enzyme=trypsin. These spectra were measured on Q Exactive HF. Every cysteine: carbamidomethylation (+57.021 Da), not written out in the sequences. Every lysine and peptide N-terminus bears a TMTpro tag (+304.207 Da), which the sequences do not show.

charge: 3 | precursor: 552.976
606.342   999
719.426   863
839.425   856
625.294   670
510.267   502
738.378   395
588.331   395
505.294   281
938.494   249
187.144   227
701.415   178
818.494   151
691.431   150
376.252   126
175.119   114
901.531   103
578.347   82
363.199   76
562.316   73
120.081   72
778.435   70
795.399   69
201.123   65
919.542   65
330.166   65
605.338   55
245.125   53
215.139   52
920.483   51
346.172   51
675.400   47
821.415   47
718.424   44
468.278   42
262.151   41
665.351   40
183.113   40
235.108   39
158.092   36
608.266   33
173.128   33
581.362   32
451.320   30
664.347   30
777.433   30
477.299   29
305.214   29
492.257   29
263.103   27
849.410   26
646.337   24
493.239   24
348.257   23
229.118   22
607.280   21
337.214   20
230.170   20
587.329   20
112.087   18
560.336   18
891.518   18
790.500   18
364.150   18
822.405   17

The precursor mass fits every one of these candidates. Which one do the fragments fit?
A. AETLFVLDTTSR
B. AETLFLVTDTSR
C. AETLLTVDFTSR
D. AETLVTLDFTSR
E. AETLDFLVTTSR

Option D. Count the b and y ions that match: 8 for A, 8 for B, 10 for C, 14 for D and 8 for E.

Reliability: 0.99
Fragment ions: 606.34: b3+, 719.43: b4+, 839.43: y7+, 625.29: y5+, 510.27: y4+, 738.38: y6+, 588.33: b3-H2O+, 505.29: b2+, 938.49: y8+, 187.14: int(TL-CO), 701.42: b4-H2O+, 818.49: b5+, 691.43: a4+, 376.25: b1+, 175.12: y1+, 901.53: b6-H2O+, 578.35: a3+, 363.20: y3+, 120.08: Imm-F, 201.12: int(VT), 919.54: b6+, 330.17: int(TLD), 245.13: y2-NH3+, 215.14: int(TL), 920.48: y8-H2O+, 346.17: y3-NH3+, 821.42: y7-H2O+, 262.15: y2+, 183.11: int(VT-H2O), 235.11: int(DF-CO), 158.09: y1-NH3+, 608.27: y5-NH3+, 173.13: int(VT-CO), 477.30: a2+, 305.21: tag ion, 492.26: y4-H2O+, 263.10: int(DF), 493.24: y4-NH3+, 348.26: a1+, 229.12: int(LD), 607.28: y5-H2O+, 112.09: Imm-R-NH3, 790.50: a5+, 364.15: int(DFT), 822.41: y7-NH3+